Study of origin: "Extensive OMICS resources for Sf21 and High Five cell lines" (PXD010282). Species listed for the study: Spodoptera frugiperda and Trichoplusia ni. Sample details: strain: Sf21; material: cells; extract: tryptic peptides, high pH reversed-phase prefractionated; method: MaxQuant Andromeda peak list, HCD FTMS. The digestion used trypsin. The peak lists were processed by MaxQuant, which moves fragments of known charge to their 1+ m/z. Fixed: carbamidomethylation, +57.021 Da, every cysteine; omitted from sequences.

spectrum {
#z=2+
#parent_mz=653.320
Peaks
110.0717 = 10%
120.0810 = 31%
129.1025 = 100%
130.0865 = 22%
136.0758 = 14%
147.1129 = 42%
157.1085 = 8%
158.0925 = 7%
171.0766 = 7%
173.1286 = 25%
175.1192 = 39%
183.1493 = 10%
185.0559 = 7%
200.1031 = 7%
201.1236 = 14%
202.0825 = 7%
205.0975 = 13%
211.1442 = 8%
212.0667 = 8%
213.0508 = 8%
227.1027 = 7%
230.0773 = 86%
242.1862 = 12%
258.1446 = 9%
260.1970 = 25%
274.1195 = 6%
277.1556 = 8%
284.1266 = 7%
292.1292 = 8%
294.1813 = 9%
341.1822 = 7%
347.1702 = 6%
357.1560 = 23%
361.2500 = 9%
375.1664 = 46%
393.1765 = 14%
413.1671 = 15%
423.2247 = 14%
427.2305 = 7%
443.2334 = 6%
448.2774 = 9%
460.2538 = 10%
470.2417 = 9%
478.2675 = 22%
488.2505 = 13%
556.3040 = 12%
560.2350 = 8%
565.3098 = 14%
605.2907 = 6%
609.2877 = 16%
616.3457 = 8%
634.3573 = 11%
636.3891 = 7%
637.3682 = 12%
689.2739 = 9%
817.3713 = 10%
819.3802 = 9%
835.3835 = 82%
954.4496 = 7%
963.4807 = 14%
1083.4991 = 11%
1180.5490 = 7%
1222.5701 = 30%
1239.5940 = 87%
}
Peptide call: DNLKPEGEFEK
ID confidence: 99%
PTMs: none
Chemical formula: C57H88N14O21
Calculated mass: 1304.6248 Da
Intensity explained: 43%
Bond coverage: 6 of 10
Precursor neutral mass: 1304.625 Da
Peak labels: {"120.0810": "immonium F", "129.1025": "y1-H2O", "130.0865": "y1-NH3", "147.1129": "y1", "202.0825": "a2", "212.0667": "b2-H2O", "213.0508": "b2-NH3", "230.0773": "b2", "258.1446": "y2-H2O", "284.1266": "internal PEG", "413.1671": "internal PEGE", "423.2247": "y3", "560.2350": "internal PEGEF", "609.2877": "y5", "689.2739": "internal PEGEFE", "817.3713": "y7-H2O", "835.3835": "y7", "963.4807": "y8"}